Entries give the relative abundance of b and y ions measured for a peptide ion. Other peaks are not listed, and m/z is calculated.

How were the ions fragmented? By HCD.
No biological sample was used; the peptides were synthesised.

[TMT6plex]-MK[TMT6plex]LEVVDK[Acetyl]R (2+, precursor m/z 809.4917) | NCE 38
345.224:100% "y2"
175.119:14% "y1"
1273.759:13% "b7"
480.801:10% "b4^2"
960.595:8% "b4"
637.383:7% "b7^2"
718.469:6% "b2"
361.211:4% "b1"
530.335:4% "b5^2"
658.388:4% "y5"
831.553:3% "b3"
1059.664:3% "b5"
460.251:2% "y3"
579.870:2% "b6^2"
629.390:2% "y8^2"
722.436:2% "b8^2"
787.431:2% "y6"
900.515:2% "y7"
1158.732:2% "b6"
559.320:1% "y4"
1257.773:1% "y8"

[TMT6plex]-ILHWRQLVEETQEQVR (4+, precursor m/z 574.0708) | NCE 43
588.864:100% "b7^2"
531.289:89% "y4"
532.322:87% "b6^2"
175.119:74% "y1"
468.292:64% "b5^2"
343.254:58% "b1"
702.919:58% "b9^2"
456.338:56% "b2"
402.246:51% "y3"
638.398:46% "b8^2"
659.347:42% "y5"
355.217:35% "b6^3"
593.397:28% "b3"
274.187:25% "y2"
760.395:24% "y6"
767.441:20% "b10^2"
392.912:18% "b7^3"
297.202:9% "b3^2"
889.437:7% "y7"
425.934:6% "b8^3"
390.242:5% "b4^2"
1018.480:5% "y8"
312.531:4% "b5^3"
468.949:4% "b9^3"
779.477:3% "b4"
817.964:3% "b11^2"
935.578:2% "b5"

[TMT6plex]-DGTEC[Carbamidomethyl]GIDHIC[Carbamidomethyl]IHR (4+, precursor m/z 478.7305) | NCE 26
560.788:100% "y9^2"
640.803:74% "y10^2"
632.309:57% "b4"
503.266:48% "b3"
475.735:25% "y7^2"
427.538:17% "y10^3"
585.293:17% "y4"
402.219:15% "b2"
418.221:15% "y6^2"
532.277:13% "y8^2"
698.377:10% "y5"
175.119:9% "y1"
705.324:7% "y11^2"
312.178:6% "y2"
835.436:5% "y6"
374.194:4% "y9^3"
425.262:4% "y3"
849.361:4% "b6"
950.463:4% "y7"
345.197:3% "b1"
349.692:2% "y5^2"
355.187:2% "y8^3"
792.340:1% "b5"

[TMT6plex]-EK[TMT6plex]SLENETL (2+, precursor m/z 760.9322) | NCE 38
644.861:100% "b7^2"
580.340:73% "b6^2"
523.318:60% "b5^2"
695.385:37% "b8^2"
458.797:22% "b4^2"
233.150:16% "y2"
359.213:12% "b1"
132.102:8% "y1"
1045.629:8% "b5"
716.471:6% "b2"
803.503:6% "b3"
1159.672:6% "b6"
916.587:5% "b4"
1162.652:3% "y8"
1288.715:3% "b7"
581.829:1% "y8^2"

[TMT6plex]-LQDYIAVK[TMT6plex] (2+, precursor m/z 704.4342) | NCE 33
586.340:100% "b3"
376.276:76% "y1"
822.529:57% "y5"
343.254:54% "b1"
546.381:50% "y3"
471.313:37% "b2"
862.487:31% "b5"
749.403:29% "b4"
475.344:28% "y2"
933.524:27% "b6"
1032.593:24% "b7"
1065.614:21% "y7"
659.465:19% "y4"